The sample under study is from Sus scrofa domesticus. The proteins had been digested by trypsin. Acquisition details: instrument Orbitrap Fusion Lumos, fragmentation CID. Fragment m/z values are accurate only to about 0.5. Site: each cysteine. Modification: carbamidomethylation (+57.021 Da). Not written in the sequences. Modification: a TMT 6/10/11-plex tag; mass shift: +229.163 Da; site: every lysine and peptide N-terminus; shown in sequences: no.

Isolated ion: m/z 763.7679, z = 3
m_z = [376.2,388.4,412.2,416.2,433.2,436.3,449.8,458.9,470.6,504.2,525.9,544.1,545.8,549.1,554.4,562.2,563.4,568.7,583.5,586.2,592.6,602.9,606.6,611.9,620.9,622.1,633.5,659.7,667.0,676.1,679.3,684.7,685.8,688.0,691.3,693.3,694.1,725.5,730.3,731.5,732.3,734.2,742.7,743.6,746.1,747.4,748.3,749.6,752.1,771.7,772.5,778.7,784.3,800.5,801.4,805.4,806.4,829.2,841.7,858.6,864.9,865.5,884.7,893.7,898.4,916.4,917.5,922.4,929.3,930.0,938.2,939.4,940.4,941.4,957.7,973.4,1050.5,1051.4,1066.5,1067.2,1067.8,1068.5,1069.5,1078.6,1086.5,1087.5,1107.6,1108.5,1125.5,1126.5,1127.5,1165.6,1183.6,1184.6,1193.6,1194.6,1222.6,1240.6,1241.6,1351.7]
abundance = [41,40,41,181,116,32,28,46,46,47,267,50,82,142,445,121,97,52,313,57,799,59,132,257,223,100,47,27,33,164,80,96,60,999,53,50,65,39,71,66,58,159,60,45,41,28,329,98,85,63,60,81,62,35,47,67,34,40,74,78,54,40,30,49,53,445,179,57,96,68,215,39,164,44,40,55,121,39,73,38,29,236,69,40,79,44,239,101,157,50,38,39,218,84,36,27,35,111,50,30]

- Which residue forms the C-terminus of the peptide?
  Lysine, i.e. K.

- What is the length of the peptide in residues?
  It has 15 residues.

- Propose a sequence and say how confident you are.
  1. TKPPVDDSSVATEQK: 0.99

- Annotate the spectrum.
    376.2 y_1
  504.2 y_2
  549.1 b_6^2
  606.6 b_7^2
  734.2 b_10-H2O^2 or y_4
  778.7 b_11^2
  801.4 y_13^2
  805.4 y_5
  806.4 y_5 M+1
  1078.6 y_8